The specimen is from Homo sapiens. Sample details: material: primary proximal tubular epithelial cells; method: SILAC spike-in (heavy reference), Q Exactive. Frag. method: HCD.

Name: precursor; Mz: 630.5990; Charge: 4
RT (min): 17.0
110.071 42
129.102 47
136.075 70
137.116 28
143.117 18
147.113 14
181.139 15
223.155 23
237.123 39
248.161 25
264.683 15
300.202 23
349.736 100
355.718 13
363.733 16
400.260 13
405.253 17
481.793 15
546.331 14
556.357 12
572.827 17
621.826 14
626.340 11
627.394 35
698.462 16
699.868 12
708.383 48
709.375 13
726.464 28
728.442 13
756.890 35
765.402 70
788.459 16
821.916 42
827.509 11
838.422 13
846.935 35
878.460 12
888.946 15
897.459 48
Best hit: SRKLAAVTYNGVDNNKNKGQLTK
Estimated probability: 0.99
Close rivals: none close
Molecular formula: C107H183N35O35
Share of listed intensity explained: 60%
Bond coverage: 11 of 22
Residues the ladder does not order: S1-A5, G11-D13, N14-K16, N17-K18, G19-L21
Ions assigned:
* 129.102 = y1-H2O
* 136.075 = imm(Y)
* 147.113 = y1
* 248.161 = y2
* 363.733 = b7^2+
* 405.253 = b8-H2O^2+
* 546.331 = y5
* 556.357 = b5
* 572.827 = y10^2+
* 621.826 = y11-NH3^2+
* 626.340 = parent-NH3^4+
* 627.394 = b6
* 698.462 = a7
* 699.868 = y13-NH3^2+
* 708.383 = y13^2+
* 726.464 = b7
* 756.890 = y14-NH3^2+
* 765.402 = y14^2+
* 788.459 = y7
* 827.509 = b8
* 838.422 = y15-NH3^2+
* 846.935 = y15^2+
* 888.946 = y16-NH3^2+
* 897.459 = y16^2+